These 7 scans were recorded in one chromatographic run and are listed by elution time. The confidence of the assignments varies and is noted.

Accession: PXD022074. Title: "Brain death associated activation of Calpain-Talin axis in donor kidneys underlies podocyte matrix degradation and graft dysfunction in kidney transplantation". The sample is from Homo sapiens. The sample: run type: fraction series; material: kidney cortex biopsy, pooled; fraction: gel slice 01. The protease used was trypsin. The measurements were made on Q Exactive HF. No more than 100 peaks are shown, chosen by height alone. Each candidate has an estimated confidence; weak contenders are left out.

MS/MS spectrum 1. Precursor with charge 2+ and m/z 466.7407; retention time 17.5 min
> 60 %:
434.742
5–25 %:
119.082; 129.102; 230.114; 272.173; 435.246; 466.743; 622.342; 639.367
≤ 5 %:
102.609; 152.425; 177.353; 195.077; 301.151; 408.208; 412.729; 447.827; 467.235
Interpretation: TQAGM(ox)RPR (90%)
Theoretical neutral mass: 931.4658 Da
Bonds covered: 3 of 7
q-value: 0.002
Ion assignments: 230.114 -> b2, 272.173 -> y2, 301.151 -> b3, 434.742 -> p-CH4SO++, 435.246 -> p-CH4SO++ M+1, 466.743 -> p++, 639.367 -> y6-CH4SO

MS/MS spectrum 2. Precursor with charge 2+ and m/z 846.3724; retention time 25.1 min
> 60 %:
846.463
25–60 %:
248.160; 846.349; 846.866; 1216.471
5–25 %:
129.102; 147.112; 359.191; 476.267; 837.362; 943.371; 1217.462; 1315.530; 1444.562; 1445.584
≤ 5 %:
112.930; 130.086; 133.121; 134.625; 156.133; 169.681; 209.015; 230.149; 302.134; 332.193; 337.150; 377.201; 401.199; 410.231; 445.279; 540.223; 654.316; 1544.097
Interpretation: (pyro)-QREENSSEASDVETK (90%)
Theoretical neutral mass: 1690.7282 Da
Bonds covered: 5 of 14
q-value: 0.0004
Ion assignments: 129.102 -> y1-H2O, 130.086 -> y1-NH3, 147.112 -> y1, 230.149 -> y2-H2O, 248.160 -> y2, 302.134 -> int SDV, 359.191 -> y3-H2O, 377.201 -> y3, 476.267 -> y4, 837.362 -> p-H2O++, 943.371 -> b8, 1216.471 -> b11, 1315.530 -> b12, 1444.562 -> b13

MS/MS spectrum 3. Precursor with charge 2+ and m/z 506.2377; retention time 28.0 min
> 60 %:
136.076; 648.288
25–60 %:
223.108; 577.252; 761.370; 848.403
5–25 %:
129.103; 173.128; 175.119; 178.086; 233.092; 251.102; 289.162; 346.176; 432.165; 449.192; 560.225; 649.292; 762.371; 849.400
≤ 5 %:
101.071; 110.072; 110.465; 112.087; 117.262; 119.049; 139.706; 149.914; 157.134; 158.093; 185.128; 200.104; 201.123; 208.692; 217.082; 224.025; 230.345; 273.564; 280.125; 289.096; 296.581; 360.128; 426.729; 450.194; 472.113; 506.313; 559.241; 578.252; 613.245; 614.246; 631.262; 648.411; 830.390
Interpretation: YSIAQC(cam)GGR (99%)
Theoretical neutral mass: 1010.4604 Da
Bonds covered: 7 of 8
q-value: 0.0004
Ion assignments: 101.071 -> imm(Q), 112.087 -> imm(R-NH3), 136.076 -> imm(Y), 157.134 -> int IA-CO, 158.093 -> y1-NH3, 173.128 -> int SI-CO, 175.119 -> y1, 185.128 -> int IA, 200.104 -> int AQ, 201.123 -> int SI, 223.108 -> a2, 233.092 -> b2-H2O, 251.102 -> b2, 289.096 -> int QC(cam), 289.162 -> y3, 346.176 -> b3-H2O, 432.165 -> y4-NH3, 449.192 -> y4, 450.194 -> y4 M+1, 560.225 -> y5-NH3, 577.252 -> y5, 578.252 -> y5 M+1, 631.262 -> y6-NH3, 648.288 -> y6, 649.292 -> y6 M+1, 761.370 -> y7, 762.371 -> y7 M+1, 830.390 -> y8-H2O, 848.403 -> y8, 849.400 -> y8 M+1

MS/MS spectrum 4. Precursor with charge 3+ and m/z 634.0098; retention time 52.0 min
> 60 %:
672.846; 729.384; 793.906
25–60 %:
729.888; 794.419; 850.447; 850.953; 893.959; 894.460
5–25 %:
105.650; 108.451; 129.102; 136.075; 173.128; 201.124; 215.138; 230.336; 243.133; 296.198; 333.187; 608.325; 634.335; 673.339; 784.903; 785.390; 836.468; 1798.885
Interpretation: LSLEIEQLELQRDSAR (90%)
Theoretical neutral mass: 1899.0062 Da
Bonds covered: 7 of 15
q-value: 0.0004
Ion assignments: 173.128 -> a2, 201.124 -> b2, 215.138 -> int LE-CO, 243.133 -> int LE, 296.198 -> b3-H2O, 333.187 -> y3, 608.325 -> y10++, 672.846 -> y11++, 729.384 -> y12++, 729.888 -> y12++ M+1, 784.903 -> y13-H2O++, 785.390 -> y13-NH3++, 793.906 -> y13++, 850.447 -> y14++, 850.953 -> y14++ M+1, 893.959 -> y15++, 894.460 -> y15++ M+1

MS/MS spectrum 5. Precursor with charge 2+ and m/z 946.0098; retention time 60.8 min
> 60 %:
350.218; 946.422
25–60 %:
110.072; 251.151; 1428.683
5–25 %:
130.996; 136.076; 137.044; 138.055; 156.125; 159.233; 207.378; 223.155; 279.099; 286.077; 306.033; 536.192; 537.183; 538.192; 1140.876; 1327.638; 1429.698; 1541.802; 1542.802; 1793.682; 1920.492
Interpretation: VIHLTFNTFALEAASTR (60%)
Ion assignments: 110.072 -> imm(H), 223.155 -> int IH-CO, 251.151 -> int IH, 350.218 -> b3, 1327.638 -> y12, 1428.683 -> y13, 1429.698 -> y13 M+1, 1541.802 -> y14, 1542.802 -> y14 M+1

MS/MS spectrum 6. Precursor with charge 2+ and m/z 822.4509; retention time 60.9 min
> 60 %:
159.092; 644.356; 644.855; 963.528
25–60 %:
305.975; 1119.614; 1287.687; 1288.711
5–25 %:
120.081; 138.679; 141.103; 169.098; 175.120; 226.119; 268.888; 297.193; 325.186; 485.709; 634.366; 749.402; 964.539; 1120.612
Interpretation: LGWPAGVTLDMISKR (90%)
Theoretical neutral mass: 1642.8865 Da
Bonds covered: 6 of 14
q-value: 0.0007
Ion assignments: 141.103 -> int PA-CO, 159.092 -> imm(W), 169.098 -> int PA, 175.120 -> y1, 226.119 -> int PAG, 325.186 -> int PAGV, 634.366 -> y5, 644.356 -> y12++, 644.855 -> y12++ M+1, 749.402 -> y6, 963.528 -> y8, 964.539 -> y8 M+1, 1119.614 -> y10, 1120.612 -> y10 M+1, 1287.687 -> y12

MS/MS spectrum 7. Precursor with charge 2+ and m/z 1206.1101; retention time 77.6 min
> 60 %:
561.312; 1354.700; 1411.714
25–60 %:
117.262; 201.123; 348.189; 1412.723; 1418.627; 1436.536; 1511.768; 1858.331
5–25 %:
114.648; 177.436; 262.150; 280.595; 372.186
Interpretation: TVFASISM(ox)VGPSMNLALDWISR (35%) / TVFASISMVGPSM(ox)NLALDWISR (20%)
Ion assignments for the leading candidate: 201.123 -> b2, 262.150 -> y2, 348.189 -> b3, 561.312 -> y4